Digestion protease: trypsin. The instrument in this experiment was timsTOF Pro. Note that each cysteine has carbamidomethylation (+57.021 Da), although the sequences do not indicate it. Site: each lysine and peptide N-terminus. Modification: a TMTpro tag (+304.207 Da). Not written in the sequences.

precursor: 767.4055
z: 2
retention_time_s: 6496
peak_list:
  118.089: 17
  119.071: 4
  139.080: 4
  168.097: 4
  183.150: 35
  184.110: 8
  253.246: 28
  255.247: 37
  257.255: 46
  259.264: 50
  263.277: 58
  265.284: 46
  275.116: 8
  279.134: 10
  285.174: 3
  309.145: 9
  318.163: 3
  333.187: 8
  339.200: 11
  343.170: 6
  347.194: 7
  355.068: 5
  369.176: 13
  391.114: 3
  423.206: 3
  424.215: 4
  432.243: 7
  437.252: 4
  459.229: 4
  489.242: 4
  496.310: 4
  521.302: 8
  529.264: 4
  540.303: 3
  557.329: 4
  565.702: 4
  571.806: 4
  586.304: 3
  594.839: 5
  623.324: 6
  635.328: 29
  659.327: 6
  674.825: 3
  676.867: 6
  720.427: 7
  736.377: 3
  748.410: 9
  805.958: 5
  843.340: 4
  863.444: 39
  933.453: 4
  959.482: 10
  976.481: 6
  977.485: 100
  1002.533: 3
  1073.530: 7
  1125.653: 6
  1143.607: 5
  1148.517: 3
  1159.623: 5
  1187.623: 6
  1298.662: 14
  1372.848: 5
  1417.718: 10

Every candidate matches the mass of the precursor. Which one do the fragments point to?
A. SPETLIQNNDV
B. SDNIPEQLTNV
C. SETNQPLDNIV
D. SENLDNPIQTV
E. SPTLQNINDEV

D, sequence SENLDNPIQTV.

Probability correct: 0.98
Fragment ions: y_3 at 347.194 | y_5 at 557.329 | b_3 at 635.328 | b_4 at 748.410 | b_5 at 863.444 | b_6 at 977.485 | b_8 at 1187.623 | y_5-NH3 at 540.303 | b_6-H2O at 959.482 | b_9-NH3 at 1298.662 | a_8 at 1159.623 | int. PIQ at 339.200